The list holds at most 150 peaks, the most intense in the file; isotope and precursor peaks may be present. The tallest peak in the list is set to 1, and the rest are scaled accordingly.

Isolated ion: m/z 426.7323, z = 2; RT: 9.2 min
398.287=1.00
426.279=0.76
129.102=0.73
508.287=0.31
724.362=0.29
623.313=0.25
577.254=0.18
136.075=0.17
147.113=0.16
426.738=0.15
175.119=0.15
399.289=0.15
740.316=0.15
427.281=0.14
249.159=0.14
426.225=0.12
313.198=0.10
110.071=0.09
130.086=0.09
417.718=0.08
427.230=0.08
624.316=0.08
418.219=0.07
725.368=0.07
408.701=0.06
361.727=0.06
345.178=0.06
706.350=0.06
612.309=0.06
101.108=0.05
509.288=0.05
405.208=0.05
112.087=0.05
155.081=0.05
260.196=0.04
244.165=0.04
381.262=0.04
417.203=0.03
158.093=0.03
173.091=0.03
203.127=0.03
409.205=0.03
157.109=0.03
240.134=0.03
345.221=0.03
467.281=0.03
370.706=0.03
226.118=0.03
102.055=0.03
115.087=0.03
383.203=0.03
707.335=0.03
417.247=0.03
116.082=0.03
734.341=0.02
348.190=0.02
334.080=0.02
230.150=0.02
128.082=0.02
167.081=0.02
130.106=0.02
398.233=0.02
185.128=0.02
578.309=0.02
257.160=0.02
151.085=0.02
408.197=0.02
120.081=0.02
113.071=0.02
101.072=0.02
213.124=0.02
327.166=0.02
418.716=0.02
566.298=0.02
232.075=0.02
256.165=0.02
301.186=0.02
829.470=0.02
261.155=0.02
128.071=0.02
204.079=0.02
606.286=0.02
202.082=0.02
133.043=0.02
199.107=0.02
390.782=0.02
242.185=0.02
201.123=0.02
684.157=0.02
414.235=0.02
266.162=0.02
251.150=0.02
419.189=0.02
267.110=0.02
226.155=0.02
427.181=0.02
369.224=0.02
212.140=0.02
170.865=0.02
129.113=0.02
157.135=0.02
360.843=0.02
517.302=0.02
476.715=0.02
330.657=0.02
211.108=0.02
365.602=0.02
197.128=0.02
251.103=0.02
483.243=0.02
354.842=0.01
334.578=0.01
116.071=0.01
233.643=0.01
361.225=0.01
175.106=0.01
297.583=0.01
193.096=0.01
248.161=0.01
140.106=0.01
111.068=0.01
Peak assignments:
- 101.108: a1
- 112.087: immonium R-17
- 129.113: immonium R
- 136.075: immonium Y
- 157.109: y1-18
- 158.093: y1-17
- 175.119: y1
- 212.140: b2-18
- 213.124: b2-17
- 230.150: b2
- 257.160: y2-17
- 327.166: b3-18
- 345.178: b3
- 345.221: y3
- 508.287: y4
- 509.288: y4+i
- 606.286: y5-17
- 623.313: y5
- 624.316: y5+i
- 706.350: y6-18
- 707.335: y6-17
- 724.362: y6
- 725.368: y6+i
What it could be:
* KTN[Deamidated]YAVR (confidence 0.99)
Modified residues: deamidation on N3
Elemental formula: C37H61N11O12
Calculated mass: 851.4501 Da
Error: -0.1 ppm
Explained intensity: 23%
Bond coverage: 5 of 6
Source protein: Aminotransferase class I/classII large domain-containing protein (AXG93_4689s1670, A0A176WKI5)
Position in protein: 18-24
Residues whose order the peaks leave open: A5-V6

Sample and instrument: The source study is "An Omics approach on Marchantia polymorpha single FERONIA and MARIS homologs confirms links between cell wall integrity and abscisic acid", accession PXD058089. Material from Marchantia polymorpha was analysed. Experimental condition: run type: fraction series; material: thallus with rhizoids; pooled conditions: Tak-1, Tak-2, Mpfer-1, Mpmri-1; extract: strong cation exchange fractionation; fraction: SCX fraction 8. Digested with trypsin. Fragmentation was carried out by HCD, with Q Exactive Plus as the instrument.